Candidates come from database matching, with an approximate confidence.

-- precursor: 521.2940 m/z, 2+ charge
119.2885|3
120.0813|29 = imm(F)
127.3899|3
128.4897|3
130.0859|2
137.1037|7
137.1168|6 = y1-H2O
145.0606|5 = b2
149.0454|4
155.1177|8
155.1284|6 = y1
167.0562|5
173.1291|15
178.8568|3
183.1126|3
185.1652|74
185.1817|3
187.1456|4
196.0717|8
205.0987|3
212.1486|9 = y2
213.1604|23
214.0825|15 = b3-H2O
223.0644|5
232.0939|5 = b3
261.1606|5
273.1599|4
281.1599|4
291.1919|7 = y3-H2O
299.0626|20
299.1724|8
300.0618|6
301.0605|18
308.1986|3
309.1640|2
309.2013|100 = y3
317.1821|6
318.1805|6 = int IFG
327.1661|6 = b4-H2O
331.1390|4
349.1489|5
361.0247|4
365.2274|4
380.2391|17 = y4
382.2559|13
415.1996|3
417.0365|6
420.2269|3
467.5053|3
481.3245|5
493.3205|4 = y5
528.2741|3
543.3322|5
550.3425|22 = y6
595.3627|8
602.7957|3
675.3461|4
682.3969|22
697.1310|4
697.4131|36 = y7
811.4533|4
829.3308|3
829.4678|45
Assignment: GSSIFGLAPGK[Label:13C(6)15N(2)]
Match confidence: firm, 99%
Competing matches: none in contention
Elemental formula: C41[13C]6H76N10[15N]2O14
Calculated mass: 1040.5746 Da
Precursor mass error: -1.1 ppm
Intensity explained: 41%
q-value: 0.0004
Residues whose order the peaks leave open: G1-S2

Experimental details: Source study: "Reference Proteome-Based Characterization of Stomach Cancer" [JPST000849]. Sample species: Homo sapiens. Recorded for this sample: strain: MKN-45; material: cells; health: stomach cancer; fraction: fraction 7. Peptides were generated by digestion with trypsin. The instrument was Q Exactive, and the fragmentation method was HCD.